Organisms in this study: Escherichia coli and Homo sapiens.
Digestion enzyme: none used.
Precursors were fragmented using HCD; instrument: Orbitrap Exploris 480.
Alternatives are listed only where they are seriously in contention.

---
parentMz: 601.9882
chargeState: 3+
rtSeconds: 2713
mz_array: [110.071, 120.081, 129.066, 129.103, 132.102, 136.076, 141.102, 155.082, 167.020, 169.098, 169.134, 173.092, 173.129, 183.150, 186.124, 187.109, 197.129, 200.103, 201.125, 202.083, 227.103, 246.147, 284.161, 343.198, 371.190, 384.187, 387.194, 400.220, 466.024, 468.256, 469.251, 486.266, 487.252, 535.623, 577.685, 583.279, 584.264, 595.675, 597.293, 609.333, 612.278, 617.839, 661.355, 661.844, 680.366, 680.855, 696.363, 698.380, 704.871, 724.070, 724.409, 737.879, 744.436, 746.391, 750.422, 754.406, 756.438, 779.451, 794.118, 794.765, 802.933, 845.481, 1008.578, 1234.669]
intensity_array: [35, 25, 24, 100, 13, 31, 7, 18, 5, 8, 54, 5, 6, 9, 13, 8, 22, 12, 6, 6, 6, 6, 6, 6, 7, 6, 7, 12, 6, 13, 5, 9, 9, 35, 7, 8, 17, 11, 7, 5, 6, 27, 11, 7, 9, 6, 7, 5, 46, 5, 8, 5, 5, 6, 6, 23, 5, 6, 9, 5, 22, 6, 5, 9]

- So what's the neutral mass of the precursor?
  First m/z − 1.00728, then × 3: 1802.943 Da.

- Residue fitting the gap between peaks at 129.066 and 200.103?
  That is a gap of 71.037, so it matches alanine (A) (residue mass 71.037).

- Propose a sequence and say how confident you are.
  AGAPVSSPEYTKKIENL, confident, 99%

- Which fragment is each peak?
  - 704.871: y12²⁺
- 535.623: y14³⁺
- 136.076: immonium Y
- 617.839: y10²⁺
- 129.066: b2
- 754.406: y13²⁺
- 802.933: y14²⁺
- 132.102: y1
- 200.103: b3
- 661.355: y11²⁺
- 1234.669: y10
- 696.363: y12-NH3²⁺
- 597.293: internal PVSSPE
- 246.147: y2
- 284.161: internal PVS
- 1008.578: y8